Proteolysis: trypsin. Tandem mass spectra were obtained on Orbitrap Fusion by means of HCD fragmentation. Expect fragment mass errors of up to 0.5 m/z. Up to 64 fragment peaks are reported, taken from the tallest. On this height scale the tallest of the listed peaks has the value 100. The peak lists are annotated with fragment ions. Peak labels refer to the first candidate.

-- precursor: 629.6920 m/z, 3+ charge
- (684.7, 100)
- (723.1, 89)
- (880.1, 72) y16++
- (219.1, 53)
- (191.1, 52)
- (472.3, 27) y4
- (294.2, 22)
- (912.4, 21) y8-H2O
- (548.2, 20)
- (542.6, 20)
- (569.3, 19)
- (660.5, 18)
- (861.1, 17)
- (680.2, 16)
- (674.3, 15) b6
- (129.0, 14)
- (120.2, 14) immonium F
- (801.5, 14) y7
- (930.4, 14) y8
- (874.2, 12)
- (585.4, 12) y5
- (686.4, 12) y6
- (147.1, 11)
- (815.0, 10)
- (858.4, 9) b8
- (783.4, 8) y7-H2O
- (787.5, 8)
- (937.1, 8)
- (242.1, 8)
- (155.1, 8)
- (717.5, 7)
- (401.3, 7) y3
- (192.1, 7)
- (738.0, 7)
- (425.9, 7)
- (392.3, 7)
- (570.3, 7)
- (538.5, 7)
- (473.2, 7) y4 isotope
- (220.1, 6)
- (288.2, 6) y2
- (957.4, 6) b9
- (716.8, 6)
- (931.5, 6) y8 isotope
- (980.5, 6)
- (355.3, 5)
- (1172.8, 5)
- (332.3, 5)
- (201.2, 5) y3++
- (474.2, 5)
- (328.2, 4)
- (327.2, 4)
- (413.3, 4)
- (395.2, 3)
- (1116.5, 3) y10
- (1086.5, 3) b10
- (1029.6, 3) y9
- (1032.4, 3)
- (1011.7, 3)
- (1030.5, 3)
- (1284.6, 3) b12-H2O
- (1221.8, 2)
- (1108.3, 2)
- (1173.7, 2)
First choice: KVFVAEPSVEDTIAILR [0.99]
PTMs: none | Chemical formula: C86H143N21O26 | Monoisotopic mass: 1886.0513 Da | Share of listed intensity explained: 30% | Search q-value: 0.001 | Observed mass: 1886.054 Da